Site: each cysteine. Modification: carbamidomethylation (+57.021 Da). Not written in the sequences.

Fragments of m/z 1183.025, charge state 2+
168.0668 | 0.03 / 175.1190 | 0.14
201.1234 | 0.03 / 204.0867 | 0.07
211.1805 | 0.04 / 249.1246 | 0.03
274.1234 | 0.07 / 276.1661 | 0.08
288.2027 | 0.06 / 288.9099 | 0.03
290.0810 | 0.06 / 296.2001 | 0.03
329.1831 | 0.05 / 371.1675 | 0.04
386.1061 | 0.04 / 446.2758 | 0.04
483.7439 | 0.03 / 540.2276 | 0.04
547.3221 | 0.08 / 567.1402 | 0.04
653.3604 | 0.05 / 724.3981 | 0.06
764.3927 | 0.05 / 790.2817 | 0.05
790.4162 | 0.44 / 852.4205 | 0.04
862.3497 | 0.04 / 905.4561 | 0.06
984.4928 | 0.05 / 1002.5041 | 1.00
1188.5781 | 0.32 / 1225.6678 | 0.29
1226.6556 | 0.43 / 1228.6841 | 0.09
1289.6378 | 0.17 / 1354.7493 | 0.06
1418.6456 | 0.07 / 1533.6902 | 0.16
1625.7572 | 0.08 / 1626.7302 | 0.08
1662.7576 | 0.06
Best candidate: ICEGGWQDETWPDGWTAVTR at M+1 (0.90)
PTMs: only the fixed ones; Chemical formula: C104H146N28O34S; Theoretical neutral mass: 2363.0277 Da; Cleavages seen: 12 of 19; Protein: Methionine aminopeptidase 1 (METAP1, P53582); Measured neutral mass: 2364.035 Da (M+1 peak)
Peak identities:
y(9) 1002.5041
y(7) 790.4162
y(10) 1188.5781
y(11) 1289.6378
y(13) 1533.6902
y(1) 175.1190
y(2) 276.1661
y(5) 547.3221
y(12) 1418.6456
b(2) 274.1234
y(8) 905.4561
int. CE 290.0810
y(9)-H2O 984.4928
y(4) 446.2758
int. VT 201.1234

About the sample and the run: Derived from Homo sapiens. The sample: material: colon mucosa biopsy; clinical group: rheumatoid arthritis, gastrointestinal healthy; method: label-free LC-MS/MS, Q Exactive Plus, positive DDA. Fragmentation mode: HCD.